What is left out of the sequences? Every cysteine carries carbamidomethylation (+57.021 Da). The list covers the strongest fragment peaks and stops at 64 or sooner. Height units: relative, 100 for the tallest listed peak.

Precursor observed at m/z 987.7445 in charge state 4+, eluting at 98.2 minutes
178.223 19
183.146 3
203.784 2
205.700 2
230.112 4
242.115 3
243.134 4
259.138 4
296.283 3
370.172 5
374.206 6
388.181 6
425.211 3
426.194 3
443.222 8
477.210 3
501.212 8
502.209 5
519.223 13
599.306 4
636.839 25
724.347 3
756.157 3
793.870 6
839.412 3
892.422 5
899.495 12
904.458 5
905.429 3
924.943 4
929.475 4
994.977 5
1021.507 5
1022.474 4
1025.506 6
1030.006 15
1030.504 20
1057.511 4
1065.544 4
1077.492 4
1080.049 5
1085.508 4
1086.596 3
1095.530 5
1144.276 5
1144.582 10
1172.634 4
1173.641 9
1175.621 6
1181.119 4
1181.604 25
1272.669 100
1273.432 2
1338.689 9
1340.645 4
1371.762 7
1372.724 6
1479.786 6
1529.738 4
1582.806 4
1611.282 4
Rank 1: TGTQMPIYVTGITNHQNPFSFGNAVPGLTFHWSVTK (about even)
Observed mass: 3946.949 Da
Matched peaks: 1272.669 (y11); 636.839 (y11²⁺); 519.223 (b5); 501.212 (b5-H2O); 388.181 (b4); 1175.621 (y10); 374.206 (PIY internal); 904.458 (y7); 892.422 (b8); 370.172 (b4-H2O); 1085.508 (b20-H2O²⁺); 242.115 (b3-H2O)

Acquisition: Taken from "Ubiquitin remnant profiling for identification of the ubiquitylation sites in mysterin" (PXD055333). This one is from Homo sapiens. Recorded for this sample: strain: HEK293T; material: cells; genotype: mysterin ATPase mutant (K2426A/K2775A) overexpression; extract: K-ε-GG ubiquitin remnant peptide enrichment. The peptides come from proteins digested with trypsin. Acquisition: HCD on Orbitrap Fusion Lumos.